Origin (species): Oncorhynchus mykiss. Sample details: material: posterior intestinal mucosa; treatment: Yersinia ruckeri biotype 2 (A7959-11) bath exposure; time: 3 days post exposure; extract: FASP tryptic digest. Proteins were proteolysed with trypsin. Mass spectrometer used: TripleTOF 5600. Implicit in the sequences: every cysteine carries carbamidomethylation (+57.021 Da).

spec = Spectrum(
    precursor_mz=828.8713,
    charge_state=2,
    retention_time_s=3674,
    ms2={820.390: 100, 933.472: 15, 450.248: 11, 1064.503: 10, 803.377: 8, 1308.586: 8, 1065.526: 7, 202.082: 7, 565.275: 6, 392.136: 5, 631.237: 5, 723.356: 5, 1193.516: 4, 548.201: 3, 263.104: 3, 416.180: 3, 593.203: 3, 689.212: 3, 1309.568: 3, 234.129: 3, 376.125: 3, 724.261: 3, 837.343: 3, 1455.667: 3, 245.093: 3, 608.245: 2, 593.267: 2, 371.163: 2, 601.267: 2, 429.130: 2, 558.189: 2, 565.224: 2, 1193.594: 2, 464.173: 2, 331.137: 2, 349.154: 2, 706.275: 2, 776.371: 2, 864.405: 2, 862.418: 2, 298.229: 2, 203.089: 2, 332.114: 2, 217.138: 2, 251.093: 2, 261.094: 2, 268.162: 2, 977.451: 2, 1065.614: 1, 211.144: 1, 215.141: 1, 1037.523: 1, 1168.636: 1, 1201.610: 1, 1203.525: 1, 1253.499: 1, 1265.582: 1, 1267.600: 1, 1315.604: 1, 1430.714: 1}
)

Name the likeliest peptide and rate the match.
SNFDEMLPGTDFQR (0.99)

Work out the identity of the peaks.
450.248: y3, 565.275: y4, 723.356: y6, 820.390: y7, 933.472: y8, 1064.503: y9, 1308.586: y11, 1455.667: y12, 202.082: b2, 349.154: b3, 464.173: b4, 724.261: b6, 837.343: b7, 803.377: y7-NH3, 331.137: b3-H2O, 211.144: int LP, 263.104: int FD